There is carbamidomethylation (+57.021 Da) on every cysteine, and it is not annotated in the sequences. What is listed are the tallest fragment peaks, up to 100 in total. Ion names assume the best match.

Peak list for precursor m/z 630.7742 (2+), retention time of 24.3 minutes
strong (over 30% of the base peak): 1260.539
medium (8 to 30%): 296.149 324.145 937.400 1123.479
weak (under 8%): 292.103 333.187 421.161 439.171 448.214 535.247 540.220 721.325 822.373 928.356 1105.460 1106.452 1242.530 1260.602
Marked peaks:
ion	m/z
y3+	333.187
y4+	448.214
y5+	535.247
y6+	721.325
y7+	822.373
y8+	937.400
y9+	1123.479
b2+	324.145
b3+	439.171
b4+	540.220
b7+	928.356
y9-H2O+	1105.460
y9-NH3+	1106.452
b3-H2O+	421.161
a2+	296.149
parent+	1260.539
Candidates, best first:
1) HWDTWSDGTR, 99%
Monoisotopic mass: 1259.5319 Da; Precursor error: +1.5 ppm; Cleavages seen: 7 of 9; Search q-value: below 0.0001; From protein: Acylamino-acid-releasing enzyme (CCNA_02065, A0A0H3C9P9)

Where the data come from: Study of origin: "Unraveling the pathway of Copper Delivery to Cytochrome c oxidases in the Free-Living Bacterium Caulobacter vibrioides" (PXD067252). The sample comes from Caulobacter vibrioides NA1000. Conditions of this sample: strain: NA1000; material: whole cells. The enzyme used for digestion was trypsin. Spectrometer: timsTOF Pro.